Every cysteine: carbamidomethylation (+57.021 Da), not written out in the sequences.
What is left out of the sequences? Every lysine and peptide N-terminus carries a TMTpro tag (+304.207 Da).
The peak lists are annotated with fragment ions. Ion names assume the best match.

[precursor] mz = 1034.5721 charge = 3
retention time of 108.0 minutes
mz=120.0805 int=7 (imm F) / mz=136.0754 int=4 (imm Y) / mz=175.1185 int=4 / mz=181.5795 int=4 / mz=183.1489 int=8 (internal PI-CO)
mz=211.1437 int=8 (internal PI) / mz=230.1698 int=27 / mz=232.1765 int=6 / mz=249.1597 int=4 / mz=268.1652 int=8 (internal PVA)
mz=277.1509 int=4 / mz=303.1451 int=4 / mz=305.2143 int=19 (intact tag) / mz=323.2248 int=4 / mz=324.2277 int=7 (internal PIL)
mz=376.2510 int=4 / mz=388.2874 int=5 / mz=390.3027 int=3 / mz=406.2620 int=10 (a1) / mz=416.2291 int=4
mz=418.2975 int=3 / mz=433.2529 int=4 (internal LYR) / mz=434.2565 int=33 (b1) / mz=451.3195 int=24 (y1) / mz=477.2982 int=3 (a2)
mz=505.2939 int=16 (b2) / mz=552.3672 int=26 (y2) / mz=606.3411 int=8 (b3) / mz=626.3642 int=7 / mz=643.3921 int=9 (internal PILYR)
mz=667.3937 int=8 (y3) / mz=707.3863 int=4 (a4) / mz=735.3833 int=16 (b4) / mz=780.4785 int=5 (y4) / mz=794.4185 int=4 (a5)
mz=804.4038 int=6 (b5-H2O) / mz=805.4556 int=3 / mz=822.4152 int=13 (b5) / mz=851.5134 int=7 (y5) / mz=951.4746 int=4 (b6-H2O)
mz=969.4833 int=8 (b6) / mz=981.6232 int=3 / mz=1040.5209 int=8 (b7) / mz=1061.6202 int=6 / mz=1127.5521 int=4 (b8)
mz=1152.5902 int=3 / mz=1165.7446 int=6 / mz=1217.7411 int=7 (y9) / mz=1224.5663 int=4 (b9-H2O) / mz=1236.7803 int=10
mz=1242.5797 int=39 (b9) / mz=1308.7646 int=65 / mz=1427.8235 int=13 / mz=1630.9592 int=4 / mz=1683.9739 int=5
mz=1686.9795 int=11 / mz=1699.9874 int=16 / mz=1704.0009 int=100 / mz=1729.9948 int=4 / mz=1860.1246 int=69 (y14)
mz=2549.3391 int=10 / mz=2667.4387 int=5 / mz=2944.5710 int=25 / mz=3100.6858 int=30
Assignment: EATESFASDPILYRPVAVALDTK 99%
PTMs: only the fixed ones; Precursor mass error: +0.1 ppm; Explained intensity: 50%; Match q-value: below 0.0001; Species: Mus musculus; Observed mass: 3100.694 Da; Residues whose order the peaks leave open: P10-R14, P15-V18

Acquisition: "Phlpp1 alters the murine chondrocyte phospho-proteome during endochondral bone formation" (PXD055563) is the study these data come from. Taxon: Mus musculus. Sample details: material: chondrocytes; extract: total protein (unenriched); fraction: 05. Proteins were subjected to digestion with trypsin. Data were collected on Orbitrap Fusion Lumos.